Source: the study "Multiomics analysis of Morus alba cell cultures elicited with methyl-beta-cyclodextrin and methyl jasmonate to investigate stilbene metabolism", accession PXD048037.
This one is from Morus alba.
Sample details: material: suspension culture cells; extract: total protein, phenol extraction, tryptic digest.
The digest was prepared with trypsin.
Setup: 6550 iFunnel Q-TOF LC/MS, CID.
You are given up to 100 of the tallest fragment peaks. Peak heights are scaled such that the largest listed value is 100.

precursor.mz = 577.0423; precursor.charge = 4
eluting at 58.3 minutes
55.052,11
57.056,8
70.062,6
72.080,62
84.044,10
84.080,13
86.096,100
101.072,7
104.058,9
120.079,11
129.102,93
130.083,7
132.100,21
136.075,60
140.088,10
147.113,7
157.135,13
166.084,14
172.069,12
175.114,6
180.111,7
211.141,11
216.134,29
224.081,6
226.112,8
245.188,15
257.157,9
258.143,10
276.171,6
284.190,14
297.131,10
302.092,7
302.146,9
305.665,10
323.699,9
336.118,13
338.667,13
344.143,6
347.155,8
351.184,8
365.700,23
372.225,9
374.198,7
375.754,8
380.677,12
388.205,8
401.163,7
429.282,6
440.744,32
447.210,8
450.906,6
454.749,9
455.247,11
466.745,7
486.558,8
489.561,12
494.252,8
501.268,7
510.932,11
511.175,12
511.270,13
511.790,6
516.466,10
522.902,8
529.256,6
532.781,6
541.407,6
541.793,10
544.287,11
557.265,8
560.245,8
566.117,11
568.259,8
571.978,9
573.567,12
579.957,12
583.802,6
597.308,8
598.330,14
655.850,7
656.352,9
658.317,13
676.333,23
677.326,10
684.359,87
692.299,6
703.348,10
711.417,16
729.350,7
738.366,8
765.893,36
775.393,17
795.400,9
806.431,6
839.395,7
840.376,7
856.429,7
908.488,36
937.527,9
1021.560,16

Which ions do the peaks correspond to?
147.11  y1 +K
372.23  y3 +PQ
501.27  y4 +E
711.42  y6 +PL
541.79  y9^2 +NEK
598.33  y10^2 +I
655.85  y11^2 +D
684.36  y12^2 +G
765.89  y13^2 +Y
510.93  y13^3
276.17  b2 +FK
676.33  b6
338.67  b6^2
775.39  b7 +V
388.21  b7^2
129.10  y1-H2O
258.14  y2-NH3
532.78  y9-H2O^2
806.43  y14-H2O^2
658.32  b6-H2O
336.12  internal-YGD
344.14  internal-DEV
72.08  immonium V
84.04  immonium E-H2O
84.08  immonium K-NH3
86.10  immonium L/I
101.07  immonium Q
120.08  immonium F
136.08  immonium Y
511.27  y13^3 iso1
656.35  y11^2 iso1

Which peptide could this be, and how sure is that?
FKVGDEVYGDINEKPLEPQK
Assignment confidence: 90%
Alternative assignments: nothing close

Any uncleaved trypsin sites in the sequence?
Missed sites: 1, after K2.

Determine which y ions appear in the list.
y1, y3, y4, y6, y9, y10, y11, y12 and y13.

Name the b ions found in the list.
b2, b6 and b7.

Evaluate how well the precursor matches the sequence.
The m/z calculates to 577.0482, so the error is -10.3 ppm.